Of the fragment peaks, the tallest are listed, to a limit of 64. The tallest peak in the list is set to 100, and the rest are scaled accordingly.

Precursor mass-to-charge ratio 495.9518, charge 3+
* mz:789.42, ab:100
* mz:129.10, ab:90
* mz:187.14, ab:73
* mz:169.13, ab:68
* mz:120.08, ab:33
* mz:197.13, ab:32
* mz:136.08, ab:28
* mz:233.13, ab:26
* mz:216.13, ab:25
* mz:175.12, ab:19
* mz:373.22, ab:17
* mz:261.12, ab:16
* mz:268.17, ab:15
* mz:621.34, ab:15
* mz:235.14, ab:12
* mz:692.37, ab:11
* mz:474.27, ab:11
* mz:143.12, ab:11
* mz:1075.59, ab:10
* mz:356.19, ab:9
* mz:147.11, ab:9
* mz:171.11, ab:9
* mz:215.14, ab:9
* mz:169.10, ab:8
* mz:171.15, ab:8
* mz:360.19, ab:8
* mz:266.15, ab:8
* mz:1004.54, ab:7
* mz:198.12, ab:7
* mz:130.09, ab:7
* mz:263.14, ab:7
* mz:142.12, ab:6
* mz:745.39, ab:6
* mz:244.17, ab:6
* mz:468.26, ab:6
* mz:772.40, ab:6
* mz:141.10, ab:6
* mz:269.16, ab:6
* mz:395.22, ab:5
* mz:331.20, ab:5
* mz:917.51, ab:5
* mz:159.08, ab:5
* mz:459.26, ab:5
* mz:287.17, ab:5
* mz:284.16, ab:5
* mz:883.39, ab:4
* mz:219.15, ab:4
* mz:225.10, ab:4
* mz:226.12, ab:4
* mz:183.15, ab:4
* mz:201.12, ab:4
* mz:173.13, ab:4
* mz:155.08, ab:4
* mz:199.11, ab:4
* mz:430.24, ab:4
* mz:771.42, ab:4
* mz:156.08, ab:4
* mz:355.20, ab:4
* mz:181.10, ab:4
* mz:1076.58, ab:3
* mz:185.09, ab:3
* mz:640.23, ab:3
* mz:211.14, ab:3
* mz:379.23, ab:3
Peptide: TLPVASKPAFTPTR
Certainty: confident, 99%
Molecular formula: C68H112N18O19
Precursor mass error: -1.0 ppm
Matched intensity: 57%
Cleavages seen: 10 of 13
Precursor neutral mass: 1484.834 Da
Order not fixed by the main ion series: T1-L2, P3-V4, P12-T13
Fragment assignments:
* mz:789.42, ab:100, assignment:y7
* mz:129.10, ab:90, assignment:?
* mz:187.14, ab:73, assignment:a2
* mz:169.13, ab:68, assignment:?
* mz:120.08, ab:33, assignment:immonium F
* mz:197.13, ab:32, assignment:b2-H2O
* mz:136.08, ab:28, assignment:?
* mz:233.13, ab:26, assignment:?
* mz:216.13, ab:25, assignment:int(SK)
* mz:175.12, ab:19, assignment:y1
* mz:373.22, ab:17, assignment:y3
* mz:261.12, ab:16, assignment:?
* mz:268.17, ab:15, assignment:int(PVA)
* mz:621.34, ab:15, assignment:y5
* mz:235.14, ab:12, assignment:?
* mz:692.37, ab:11, assignment:y6
* mz:474.27, ab:11, assignment:y4
* mz:143.12, ab:11, assignment:int(VA-CO)
* mz:1075.59, ab:10, assignment:y10
* mz:356.19, ab:9, assignment:y3-NH3
* mz:147.11, ab:9, assignment:?
* mz:171.11, ab:9, assignment:int(VA)
* mz:215.14, ab:9, assignment:b2
* mz:169.10, ab:8, assignment:int(PA)
* mz:171.15, ab:8, assignment:?
* mz:360.19, ab:8, assignment:?
* mz:266.15, ab:8, assignment:?
* mz:1004.54, ab:7, assignment:y9
* mz:198.12, ab:7, assignment:int(SK-H2O)
* mz:130.09, ab:7, assignment:?
* mz:263.14, ab:7, assignment:?
* mz:142.12, ab:6, assignment:?
* mz:745.39, ab:6, assignment:?
* mz:244.17, ab:6, assignment:?
* mz:468.26, ab:6, assignment:?
* mz:772.40, ab:6, assignment:y7-NH3
* mz:141.10, ab:6, assignment:int(PA-CO)
* mz:269.16, ab:6, assignment:int(ASK-H2O)
* mz:395.22, ab:5, assignment:y7(2+)
* mz:331.20, ab:5, assignment:?
* mz:917.51, ab:5, assignment:y8
* mz:159.08, ab:5, assignment:int(AS)
* mz:459.26, ab:5, assignment:y8(2+)
* mz:287.17, ab:5, assignment:int(ASK)
* mz:284.16, ab:5, assignment:?
* mz:883.39, ab:4, assignment:?
* mz:219.15, ab:4, assignment:?
* mz:225.10, ab:4, assignment:?
* mz:226.12, ab:4, assignment:?
* mz:183.15, ab:4, assignment:int(LP-CO)
* mz:201.12, ab:4, assignment:?
* mz:173.13, ab:4, assignment:?
* mz:155.08, ab:4, assignment:?
* mz:199.11, ab:4, assignment:int(TP)
* mz:430.24, ab:4, assignment:?
* mz:771.42, ab:4, assignment:y7-H2O
* mz:156.08, ab:4, assignment:?
* mz:355.20, ab:4, assignment:int(PVAS)
* mz:181.10, ab:4, assignment:int(TP-H2O)
* mz:1076.58, ab:3, assignment:?
* mz:185.09, ab:3, assignment:?
* mz:640.23, ab:3, assignment:?
* mz:211.14, ab:3, assignment:int(LP)
* mz:379.23, ab:3, assignment:?

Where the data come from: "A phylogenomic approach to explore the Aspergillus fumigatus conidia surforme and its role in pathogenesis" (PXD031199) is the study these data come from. Protease for the digest: trypsin. Run on Q Exactive HF.